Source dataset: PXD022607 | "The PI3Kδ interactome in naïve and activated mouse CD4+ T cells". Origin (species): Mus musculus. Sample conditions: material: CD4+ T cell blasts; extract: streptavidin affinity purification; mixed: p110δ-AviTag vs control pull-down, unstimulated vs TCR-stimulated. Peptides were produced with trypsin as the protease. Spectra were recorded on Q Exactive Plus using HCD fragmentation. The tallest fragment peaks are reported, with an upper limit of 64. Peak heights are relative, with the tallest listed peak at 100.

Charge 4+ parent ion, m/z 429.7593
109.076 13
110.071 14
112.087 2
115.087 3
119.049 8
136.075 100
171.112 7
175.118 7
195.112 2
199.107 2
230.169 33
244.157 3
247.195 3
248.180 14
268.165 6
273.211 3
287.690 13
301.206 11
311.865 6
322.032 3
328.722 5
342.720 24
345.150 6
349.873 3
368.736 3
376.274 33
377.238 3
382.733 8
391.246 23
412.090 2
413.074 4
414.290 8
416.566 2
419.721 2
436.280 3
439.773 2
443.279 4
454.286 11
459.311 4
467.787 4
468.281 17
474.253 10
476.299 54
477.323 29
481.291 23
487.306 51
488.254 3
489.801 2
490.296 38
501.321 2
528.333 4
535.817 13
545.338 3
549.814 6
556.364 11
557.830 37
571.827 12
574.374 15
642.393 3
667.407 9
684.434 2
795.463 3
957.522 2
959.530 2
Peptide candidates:
1. (tmt)-ALNRPPTYPTK(tmt) (99%)
Modified residues: a TMT 6/10/11-plex tag on the N-terminus and a TMT 6/10/11-plex tag on K11
Monoisotopic mass: 1715.0136 Da
Precursor mass error: -3.2 ppm
Matched intensity: 55%
From protein: Eukaryotic translation initiation factor 5 (Eif5, P59325)
Location: 45-55
Measured neutral mass: 1715.008 Da
Peaks accounted for: imm(R-NH3) at 112.087, imm(Y) at 136.075, internal PT-CO at 171.112, internal PP at 195.112, internal PT at 199.107, tag ion at 230.169, a1+ at 273.211, y3++ at 287.690, b1+ at 301.206, b4++ at 342.720, y1+ at 376.274, b5-NH3++ at 382.733, b5++ at 391.246, b2+ at 414.290, b6++ at 439.773, y2-H2O+ at 459.311, y2+ at 477.323, b7-H2O++ at 481.291, b7++ at 490.296, b3+ at 528.333, y3-H2O+ at 556.364, b8++ at 571.827, y3+ at 574.374, b4-NH3+ at 667.407, b4+ at 684.434